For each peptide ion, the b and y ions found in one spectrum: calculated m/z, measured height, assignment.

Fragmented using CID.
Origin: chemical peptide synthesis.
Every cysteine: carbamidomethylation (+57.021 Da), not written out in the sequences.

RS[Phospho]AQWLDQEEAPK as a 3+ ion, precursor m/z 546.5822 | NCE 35
198.076, Intensität 1 = b3++
244.166, Intensität 15 = y2
262.105, Intensität 1 = b4++
315.203, Intensität 8 = y3
351.177, Intensität 4 = y6++
355.145, Intensität 8 = b5++
395.144, Intensität 1 = b3
408.690, Intensität 19 = y7++
411.687, Intensität 40 = b6++
444.245, Intensität 9 = y4
465.232, Intensität 12 = y8++
469.200, Intensität 100 = b7++
523.202, Intensität 42 = b4
533.229, Intensität 6 = b8++
558.272, Intensität 4 = y9++
573.288, Intensität 13 = y5
597.751, Intensität 8 = b9++
657.820, Intensität 2 = y11++
662.272, Intensität 20 = b10++
697.790, Intensität 33 = b11++
701.346, Intensität 10 = y6
709.282, Intensität 30 = b5
741.319, Intensität 1 = y12++
746.317, Intensität 5 = b12++
816.373, Intensität 45 = y7
822.366, Intensität 10 = b6
929.457, Intensität 2 = y8
937.393, Intensität 4 = b7

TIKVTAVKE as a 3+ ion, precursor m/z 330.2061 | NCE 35
148.060, Intensität 6 = y1
188.116, Intensität 8 = y3++
215.139, Intensität 18 = b2
223.634, Intensität 8 = y4++
272.179, Intensität 20 = b5++
274.158, Intensität 12 = y5++
276.155, Intensität 9 = y2
307.697, Intensität 15 = b6++
323.692, Intensität 7 = y6++
343.234, Intensität 2 = b3
357.231, Intensität 2 = b7++
375.224, Intensität 31 = y3
387.740, Intensität 100 = y7++
421.279, Intensität 2 = b8++
442.302, Intensität 7 = b4
444.282, Intensität 57 = y8++
446.261, Intensität 30 = y4
543.350, Intensität 4 = b5
547.309, Intensität 5 = y5
614.387, Intensität 3 = b6
646.377, Intensität 2 = y6

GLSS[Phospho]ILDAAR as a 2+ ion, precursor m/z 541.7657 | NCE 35
171.113, Intensität 2 = b2
175.119, Intensität 13 = y1
246.156, Intensität 9 = y2
258.145, Intensität 5 = b3
273.156, Intensität 1 = y5++
317.193, Intensität 24 = y3
329.698, Intensität 3 = y6++
413.197, Intensität 10 = y7++
425.143, Intensität 5 = b4
432.220, Intensität 33 = y4
456.713, Intensität 25 = y8++
513.255, Intensität 100 = y9++
545.304, Intensität 2 = y5
651.311, Intensität 3 = b6
658.388, Intensität 6 = y6
766.338, Intensität 6 = b7
825.387, Intensität 6 = y7
837.375, Intensität 4 = b8
908.412, Intensität 4 = b9
912.419, Intensität 6 = y8

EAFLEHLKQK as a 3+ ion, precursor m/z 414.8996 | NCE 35
201.087, Intensität 2 = b2
202.137, Intensität 2 = y3++
258.679, Intensität 3 = y4++
327.208, Intensität 19 = y5++
348.155, Intensität 69 = b3
391.730, Intensität 100 = y6++
403.266, Intensität 1 = y3
448.272, Intensität 72 = y7++
516.350, Intensität 2 = y4
521.806, Intensität 62 = y8++
548.793, Intensität 16 = b9++
557.324, Intensität 5 = y9++

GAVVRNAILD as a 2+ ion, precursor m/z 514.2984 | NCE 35
228.134, Intensität 2 = b3
247.129, Intensität 27 = y2
299.177, Intensität 3 = b6++
327.203, Intensität 1 = b4
360.213, Intensität 4 = y3
391.238, Intensität 20 = b8++
447.780, Intensität 100 = b9++
450.269, Intensität 5 = y8++
483.304, Intensität 6 = b5
545.293, Intensität 3 = y5
597.347, Intensität 1 = b6
668.384, Intensität 11 = b7
701.394, Intensität 3 = y6
781.468, Intensität 76 = b8
800.462, Intensität 5 = y7
894.552, Intensität 3 = b9

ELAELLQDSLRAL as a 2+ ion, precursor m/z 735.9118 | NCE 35
243.134, Intensität 4 = b2
314.171, Intensität 4 = b3
359.240, Intensität 10 = y3
401.725, Intensität 1 = y7++
443.214, Intensität 3 = b4
458.267, Intensität 1 = y8++
472.324, Intensität 7 = y4
514.809, Intensität 2 = y9++
556.298, Intensität 5 = b5
559.356, Intensität 6 = y5
579.330, Intensität 1 = y10++
614.848, Intensität 15 = y11++
634.846, Intensität 80 = b11++
669.382, Intensität 23 = b6
670.364, Intensität 100 = b12++
674.383, Intensität 12 = y6
797.440, Intensität 6 = b7
802.442, Intensität 15 = y7
912.467, Intensität 8 = b8
915.526, Intensität 13 = y8
999.499, Intensität 2 = b9
1028.610, Intensität 9 = y9
1112.583, Intensität 3 = b10
1157.652, Intensität 3 = y10
1228.690, Intensität 7 = y11
1268.684, Intensität 3 = b11
1339.722, Intensität 1 = b12

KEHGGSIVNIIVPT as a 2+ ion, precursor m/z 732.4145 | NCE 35
217.118, Intensität 10 = y2
316.187, Intensität 3 = y3
518.283, Intensität 5 = b10++
574.825, Intensität 19 = b11++
624.359, Intensität 100 = b12++
672.885, Intensität 5 = b13++
709.363, Intensität 2 = b7
808.431, Intensität 2 = b8
922.474, Intensität 1 = b9
1012.604, Intensität 3 = y10
1035.558, Intensität 3 = b10
1148.642, Intensität 9 = b11
1247.711, Intensität 55 = b12

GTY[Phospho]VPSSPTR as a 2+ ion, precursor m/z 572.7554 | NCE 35
373.219, Intensität 8 = y3
402.106, Intensität 17 = b3
460.251, Intensität 4 = y4
493.721, Intensität 1 = y8++
501.174, Intensität 55 = b4
547.283, Intensität 3 = y5
598.227, Intensität 2 = b5
644.336, Intensität 100 = y6
685.259, Intensität 2 = b6
743.405, Intensität 11 = y7
772.291, Intensität 5 = b7
986.434, Intensität 8 = y8

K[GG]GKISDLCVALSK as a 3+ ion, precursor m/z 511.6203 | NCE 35
147.113, Intensität 1 = y1
234.145, Intensität 18 = y2
259.171, Intensität 2 = y5++
300.167, Intensität 5 = b2
314.692, Intensität 4 = b5++
339.186, Intensität 25 = y6++
347.229, Intensität 15 = y3
372.206, Intensität 26 = b6++
395.728, Intensität 19 = y7++
418.266, Intensität 49 = y4
428.262, Intensität 45 = b3
453.242, Intensität 4 = y8++
496.758, Intensität 7 = y9++
517.334, Intensität 35 = y5
541.346, Intensität 11 = b4
553.300, Intensität 1 = y10++
558.298, Intensität 26 = b9++
593.816, Intensität 27 = b10++
617.347, Intensität 7 = y11++
628.378, Intensität 11 = b5
645.858, Intensität 16 = y12++
650.358, Intensität 21 = b11++
677.365, Intensität 100 = y6
693.874, Intensität 11 = b12++
743.405, Intensität 23 = b6
790.449, Intensität 15 = y7
856.489, Intensität 17 = b7
905.476, Intensität 7 = y8
992.508, Intensität 1 = y9
1016.519, Intensität 1 = b8

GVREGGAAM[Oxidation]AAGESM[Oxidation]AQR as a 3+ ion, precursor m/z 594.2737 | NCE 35
175.119, Intensität 4 = y1
303.178, Intensität 9 = y2
304.645, Intensität 3 = y5++
313.198, Intensität 3 = b3
369.166, Intensität 1 = y6++
374.215, Intensität 13 = y3
397.677, Intensität 6 = y7++
423.200, Intensität 11 = b9++
433.195, Intensität 9 = y8++
442.241, Intensität 1 = b4
458.719, Intensität 31 = b10++
468.714, Intensität 7 = y9++
494.237, Intensität 100 = b11++
521.250, Intensität 11 = y4
522.748, Intensität 17 = b12++
542.232, Intensität 8 = y10++
577.750, Intensität 3 = y11++
587.269, Intensität 13 = b13++
608.282, Intensität 28 = y5
627.321, Intensität 2 = b7
630.786, Intensität 15 = b14++
698.358, Intensität 6 = b8
704.303, Intensität 17 = b15++
737.325, Intensität 13 = y6
739.822, Intensität 25 = b16++
794.346, Intensität 73 = y7
803.851, Intensität 54 = b17++
845.393, Intensität 5 = b9
865.383, Intensität 11 = y8
916.431, Intensität 6 = b10
936.420, Intensität 9 = y9
987.468, Intensität 5 = b11
1044.489, Intensität 2 = b12

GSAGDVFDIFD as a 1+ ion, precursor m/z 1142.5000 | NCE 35
388.146, Intensität 2 = b5
487.215, Intensität 6 = b6
634.283, Intensität 5 = b7
656.293, Intensität 9 = y5
749.310, Intensität 14 = b8
755.361, Intensität 3 = y6
862.394, Intensität 100 = b9
870.388, Intensität 2 = y7
998.447, Intensität 6 = y9
1009.463, Intensität 76 = b10
1085.479, Intensität 3 = y10

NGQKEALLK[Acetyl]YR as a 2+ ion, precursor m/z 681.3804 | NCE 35
279.138, Intensität 5 = b5++
300.130, Intensität 19 = b3
314.656, Intensität 2 = b6++
338.182, Intensität 15 = y2
367.732, Intensität 2 = y5++
371.198, Intensität 4 = b7++
403.250, Intensität 4 = y6++
427.740, Intensität 3 = b8++
428.225, Intensität 6 = b4
508.288, Intensität 43 = y3
512.793, Intensität 3 = b9++
531.819, Intensität 18 = y8++
557.268, Intensität 19 = b5
594.325, Intensität 5 = b10++
595.848, Intensität 21 = y9++
621.372, Intensität 44 = y4
624.359, Intensität 26 = y10++
628.305, Intensität 14 = b6
734.456, Intensität 34 = y5
741.389, Intensität 10 = b7
805.493, Intensität 72 = y6
854.473, Intensität 17 = b8
934.536, Intensität 100 = y7
1024.579, Intensität 13 = b9
1062.631, Intensität 46 = y8
1187.642, Intensität 11 = b10
1190.689, Intensität 2 = y9

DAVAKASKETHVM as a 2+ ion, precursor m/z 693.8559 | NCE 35
286.140, Intensität 8 = b3
357.177, Intensität 5 = b4
386.186, Intensität 3 = y3
485.272, Intensität 2 = b5
487.233, Intensität 6 = y4
515.771, Intensität 4 = y9++
551.290, Intensität 6 = y10++
556.309, Intensität 8 = b6
569.796, Intensität 25 = b11++
600.824, Intensität 6 = y11++
616.276, Intensität 3 = y5
619.330, Intensität 100 = b12++
636.342, Intensität 16 = y12++
643.341, Intensität 3 = b7
744.371, Intensität 4 = y6
771.436, Intensität 3 = b8
831.403, Intensität 10 = y7
900.479, Intensität 5 = b9
902.440, Intensität 21 = y8
1001.526, Intensität 4 = b10
1030.535, Intensität 7 = y9
1101.572, Intensität 5 = y10
1138.585, Intensität 3 = b11

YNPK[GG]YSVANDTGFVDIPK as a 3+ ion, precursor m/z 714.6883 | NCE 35
244.166, Intensität 11 = y2
278.114, Intensität 18 = b2
357.250, Intensität 6 = y3
359.710, Intensität 3 = y6++
375.166, Intensität 2 = b3
388.221, Intensität 1 = y7++
434.203, Intensität 1 = b6++
438.745, Intensität 2 = y8++
472.277, Intensität 9 = y4
483.738, Intensität 2 = b7++
496.258, Intensität 2 = y9++
519.256, Intensität 6 = b8++
553.280, Intensität 5 = y10++
571.345, Intensität 10 = y5
576.278, Intensität 5 = b9++
588.798, Intensität 6 = y11++
617.304, Intensität 6 = b4
633.791, Intensität 10 = b10++
638.333, Intensität 4 = y12++
681.849, Intensität 13 = y13++
684.315, Intensität 22 = b11++
718.413, Intensität 2 = y6
763.380, Intensität 7 = y14++
775.435, Intensität 27 = y7
780.367, Intensität 5 = b5
786.360, Intensität 4 = b13++
835.894, Intensität 6 = b14++
867.400, Intensität 4 = b6
876.483, Intensität 17 = y8
884.449, Intensität 8 = y15++
893.408, Intensität 8 = b15++
932.976, Intensität 100 = y16++
949.950, Intensität 18 = b16++
966.468, Intensität 8 = b7
989.997, Intensität 6 = y17++
991.509, Intensität 7 = y9
998.476, Intensität 3 = b17++
1037.505, Intensität 6 = b8
1105.552, Intensität 8 = y10
1151.548, Intensität 2 = b9
1176.589, Intensität 4 = y11